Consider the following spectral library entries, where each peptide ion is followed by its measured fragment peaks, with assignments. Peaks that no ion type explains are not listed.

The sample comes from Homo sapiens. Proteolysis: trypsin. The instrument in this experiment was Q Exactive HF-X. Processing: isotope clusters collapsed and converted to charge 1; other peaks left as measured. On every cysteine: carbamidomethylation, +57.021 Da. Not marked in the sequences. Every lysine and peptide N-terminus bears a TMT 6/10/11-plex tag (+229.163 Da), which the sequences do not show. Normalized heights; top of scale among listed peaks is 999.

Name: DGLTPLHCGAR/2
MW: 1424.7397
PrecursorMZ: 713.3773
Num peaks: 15
110.071 231 H immonium
112.087 90 R-NH3 immonium
158.093 118 y1-NH3
175.119 999 y1
230.171 254 tag ion
345.198 117 b1
402.219 70 b2
487.309 83 a3
515.304 105 b3
616.350 117 b4
810.406 122 y7
826.487 190 b6
963.546 88 b7
1081.560 179 y10
1425.756 641 precursor
Conf.: 99%

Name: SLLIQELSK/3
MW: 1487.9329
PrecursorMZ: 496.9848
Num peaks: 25
101.071 136 Q immonium
102.055 55 E immonium
230.114 26 int. QE-CO
230.171 252 tag ion
240.098 40 int. QE-H2O
242.150 37 int. IQ
258.109 65 int. QE
317.203 125 b1
376.277 287 y1
402.292 83 a2
412.277 31 b2-H2O
430.287 495 b2
445.299 23 y2-H2O
463.309 676 y2
515.377 114 a3
543.372 999 b3
576.393 221 y3
628.462 38 a4
656.456 294 b4
687.426 35 y4-H2O
705.436 124 y4
784.515 106 b5
815.484 40 y5-H2O
816.469 40 y5-NH3
913.558 62 b6
Conf.: 99%